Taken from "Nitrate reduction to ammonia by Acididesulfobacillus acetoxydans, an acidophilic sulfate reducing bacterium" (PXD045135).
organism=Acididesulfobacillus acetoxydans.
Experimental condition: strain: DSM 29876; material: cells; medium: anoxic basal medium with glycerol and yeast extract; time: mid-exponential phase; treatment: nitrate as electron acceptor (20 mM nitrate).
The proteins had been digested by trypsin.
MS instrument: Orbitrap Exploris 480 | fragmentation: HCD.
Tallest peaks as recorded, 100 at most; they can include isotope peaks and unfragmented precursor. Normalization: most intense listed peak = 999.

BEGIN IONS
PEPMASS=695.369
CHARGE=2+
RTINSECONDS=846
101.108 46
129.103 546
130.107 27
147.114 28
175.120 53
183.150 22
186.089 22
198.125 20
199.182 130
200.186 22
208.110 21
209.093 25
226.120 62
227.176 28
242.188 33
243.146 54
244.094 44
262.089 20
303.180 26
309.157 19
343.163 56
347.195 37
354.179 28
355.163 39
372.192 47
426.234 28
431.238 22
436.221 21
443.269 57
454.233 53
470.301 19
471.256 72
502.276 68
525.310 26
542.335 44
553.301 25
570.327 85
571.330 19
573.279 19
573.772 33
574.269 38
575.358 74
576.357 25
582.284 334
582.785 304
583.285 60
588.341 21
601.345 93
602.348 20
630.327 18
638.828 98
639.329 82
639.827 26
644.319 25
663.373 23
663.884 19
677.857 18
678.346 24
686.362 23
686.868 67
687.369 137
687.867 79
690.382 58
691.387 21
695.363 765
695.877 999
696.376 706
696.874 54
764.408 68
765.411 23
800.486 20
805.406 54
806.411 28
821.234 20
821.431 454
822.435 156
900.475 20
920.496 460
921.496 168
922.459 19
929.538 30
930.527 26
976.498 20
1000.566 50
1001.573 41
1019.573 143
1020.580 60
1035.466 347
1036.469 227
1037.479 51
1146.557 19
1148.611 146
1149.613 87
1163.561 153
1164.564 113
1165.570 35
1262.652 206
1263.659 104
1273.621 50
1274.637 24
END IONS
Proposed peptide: LLKDDDDSITVR (prob. 99%)
Mods: none; Formula: C58H100N16O23; Share of listed intensity explained: 26%; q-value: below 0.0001; Protein match: Beta sliding clamp (DEACI_0452, A0A8S0VVM9); Organism: Acididesulfobacillus acetoxydans; Order not shown by the fragments: S8-V11
Interpreted peaks:
y9+	1035.47
y10++	582.28
y10++ iso1	582.79
y9+ iso1	1036.47
y10+	1163.56
a2+	199.18
y10+ iso1	1164.56
y11++	638.83
y11++ iso1	639.33
y5+	575.36
y10++ iso2	583.29
y6+	690.38
y7+	805.41
y1+	175.12
y9+ iso2	1037.48
imm. K	101.11
y10-NH3++ iso1	574.27
y10+ iso2	1165.57
y10-NH3++	573.77
y7+ iso1	806.41
b2+	227.18
y11++ iso2	639.83
y5+ iso1	576.36
precursor-H2O++	686.36
a2+ iso1	200.19
y6+ iso1	691.39
b4+	470.30
y10-H2O++	573.28
Another precursor seems to contribute: KNEVVGYVAQAGR (2+, m/z 695.88): b2+ 243.15, y3+ 303.18, b3+ 372.19, y4+ 431.24, b4+ 471.26, y5+ 502.28, b5+ 570.33, y6+ 601.35, y7+ 764.41, y8+ 821.43, y9+ 920.50, y10+ 1019.57, y11+ 1148.61, y12+ 1262.65